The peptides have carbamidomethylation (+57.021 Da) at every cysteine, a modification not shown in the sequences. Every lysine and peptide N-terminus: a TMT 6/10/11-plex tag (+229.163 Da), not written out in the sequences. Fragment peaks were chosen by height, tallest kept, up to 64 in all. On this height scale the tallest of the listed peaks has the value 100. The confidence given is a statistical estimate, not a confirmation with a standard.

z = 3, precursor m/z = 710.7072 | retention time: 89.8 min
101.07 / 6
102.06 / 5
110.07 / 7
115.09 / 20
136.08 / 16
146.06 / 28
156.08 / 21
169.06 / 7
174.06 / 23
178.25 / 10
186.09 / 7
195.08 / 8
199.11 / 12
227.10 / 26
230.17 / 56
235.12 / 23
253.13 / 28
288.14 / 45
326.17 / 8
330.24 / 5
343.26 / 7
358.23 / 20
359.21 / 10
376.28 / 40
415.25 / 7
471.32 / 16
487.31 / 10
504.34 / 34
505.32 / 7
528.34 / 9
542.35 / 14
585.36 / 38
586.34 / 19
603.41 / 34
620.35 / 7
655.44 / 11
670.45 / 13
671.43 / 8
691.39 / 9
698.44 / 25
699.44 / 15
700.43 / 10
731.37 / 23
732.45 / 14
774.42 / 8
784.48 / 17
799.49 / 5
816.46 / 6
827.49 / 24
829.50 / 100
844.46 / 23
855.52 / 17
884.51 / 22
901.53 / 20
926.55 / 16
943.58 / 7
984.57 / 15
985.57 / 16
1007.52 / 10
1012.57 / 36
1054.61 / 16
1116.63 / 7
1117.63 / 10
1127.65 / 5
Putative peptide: IGCGNLYVSVM(+15.99)ADEK
Confidence in the match: 0.90
Modified residues: oxidation on M11
Chemical formula: C86[13C]8H154N20[15N]2O29S2
Theoretical neutral mass: 2129.0903 Da
Precursor error: +4.5 ppm
Matched intensity: 20%
Cleavages seen: 8 of 14
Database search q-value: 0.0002
From protein: Ribonucleoside-diphosphate reductase (Dhaf_0267, B8G0R6)
Observed mass: 2129.100 Da
Labelled peaks: 376.28: y1 | 505.32: y2 | 620.35: y3 | 691.39: y4 | 343.26: b1 | 731.37: b5 | 844.46: b6 | 1007.52: b7 | 487.31: y2-H2O | 774.42: y5-CH4SO | 816.46: a6 | 102.06: immonium E | 136.08: immonium Y | 230.17: cleaved tag

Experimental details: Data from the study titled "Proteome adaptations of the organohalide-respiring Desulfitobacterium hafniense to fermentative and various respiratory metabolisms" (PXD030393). Source species: Desulfitobacterium hafniense DCB-2. Cleaved with trypsin. For these measurements the instrument was Orbitrap Fusion Lumos and fragmentation was done by HCD.